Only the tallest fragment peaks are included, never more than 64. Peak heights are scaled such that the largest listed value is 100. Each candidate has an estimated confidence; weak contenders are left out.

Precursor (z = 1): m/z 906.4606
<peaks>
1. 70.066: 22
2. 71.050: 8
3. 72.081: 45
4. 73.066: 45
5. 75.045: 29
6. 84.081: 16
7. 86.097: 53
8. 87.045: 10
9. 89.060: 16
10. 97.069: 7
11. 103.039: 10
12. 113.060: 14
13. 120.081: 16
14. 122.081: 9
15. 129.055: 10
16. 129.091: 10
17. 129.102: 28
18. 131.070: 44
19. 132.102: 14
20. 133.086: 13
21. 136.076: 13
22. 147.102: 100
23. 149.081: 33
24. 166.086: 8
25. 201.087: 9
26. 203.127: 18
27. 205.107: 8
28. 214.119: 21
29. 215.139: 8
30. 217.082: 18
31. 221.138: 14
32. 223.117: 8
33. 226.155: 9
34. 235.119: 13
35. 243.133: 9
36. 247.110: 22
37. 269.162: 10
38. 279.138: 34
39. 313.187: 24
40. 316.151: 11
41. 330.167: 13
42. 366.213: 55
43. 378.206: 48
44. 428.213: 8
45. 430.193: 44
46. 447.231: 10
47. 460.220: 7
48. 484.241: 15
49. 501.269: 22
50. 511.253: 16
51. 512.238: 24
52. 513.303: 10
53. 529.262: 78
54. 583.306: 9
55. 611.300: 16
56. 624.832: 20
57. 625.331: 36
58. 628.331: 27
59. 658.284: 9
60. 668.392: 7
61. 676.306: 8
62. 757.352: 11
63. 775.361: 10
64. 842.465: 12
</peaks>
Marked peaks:
ion	m/z
b5	529.262
Imm-L/I	86.097
y3	378.206
Imm-V	72.081
b4	430.193
y2	279.138
b6	628.331
int. VNV	313.187
b5-NH3	512.238
a5	501.269
b2	217.082
b5-H2O	511.253
b6-NH3	611.300
y1	132.102
parent-CH4SO	842.465
b3	316.151
b7-H2O	757.352
b7	775.361
int. DVNV	428.213
y2-CH4SO	215.139
int. NVVM(+15.99)	460.220
Candidates, best first:
1. TDVNVVM(+15.99)L (very high)
PTMs: oxidation on M7 | Precursor mass error: +0.6 ppm | Intensity explained: 40% | Bonds covered: 6 of 7 | Protein match: Nuclear envelope integral membrane protein 1 (NEMP1, O14524) | Protein positions: 45-52 | Neutral mass: 905.453 Da

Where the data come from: Source organism: Homo sapiens. Recorded for this sample: strain: HMy2.C1R transfected with HLA-B*40:02; material: B lymphoblastoid cells; extract: HLA class I-bound peptides (W6/32 immunoaffinity, acid elution). Measurement was carried out with no protease digestion. MS instrument: Q Exactive | fragmentation: HCD.